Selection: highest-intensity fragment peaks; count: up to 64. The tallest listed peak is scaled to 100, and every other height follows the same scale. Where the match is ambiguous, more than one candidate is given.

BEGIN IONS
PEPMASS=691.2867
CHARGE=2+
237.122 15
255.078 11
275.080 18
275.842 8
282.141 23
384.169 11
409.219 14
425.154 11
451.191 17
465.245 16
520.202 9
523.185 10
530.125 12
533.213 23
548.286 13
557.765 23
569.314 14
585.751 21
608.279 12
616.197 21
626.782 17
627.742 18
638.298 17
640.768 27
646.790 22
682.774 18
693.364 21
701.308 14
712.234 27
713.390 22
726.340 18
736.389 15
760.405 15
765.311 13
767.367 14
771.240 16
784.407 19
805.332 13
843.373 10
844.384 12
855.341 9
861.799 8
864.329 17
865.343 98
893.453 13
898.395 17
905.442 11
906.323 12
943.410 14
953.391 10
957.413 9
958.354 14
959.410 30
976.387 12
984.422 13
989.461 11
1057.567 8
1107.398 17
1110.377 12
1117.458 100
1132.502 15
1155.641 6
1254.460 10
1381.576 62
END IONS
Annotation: 843.37 y6, 957.41 y7 +N, 1117.46 y8 +C[+57.0215], 640.77 y9++ +Y, 425.15 b3 +TYC[+57.0215], 237.12 a2, 682.77 precursor-NH3++, 1381.58 precursor
Assignment: TYC[+57.0215]NKC[+57.0215]TFC[+57.0215]K (prob. 90%)
Modifications: carbamidomethylation on C3, carbamidomethylation on C6 and carbamidomethylation on C9
Precursor error: -2.6 ppm
Share of listed intensity explained: 21%
Bond coverage: 4 of 9
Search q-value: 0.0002
From protein: Serine protease inhibitor Kazal-type 10 (Spink10, Q8CAC8)
Location: 59-68
Observed mass: 1380.559 Da
Residues the ladder does not order: K5-K10

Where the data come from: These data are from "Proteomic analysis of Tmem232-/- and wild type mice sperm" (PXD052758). Biological source: Mus musculus. Sample conditions: material: sperm from caudal epididymis; time: 8 weeks old; multiplexed genotypes: Tmem232 knockout and wild type. The peptides come from proteins digested with trypsin. The instrument was timsTOF Pro. Where isotope peaks gave a fragment's charge, it was converted to its singly charged m/z.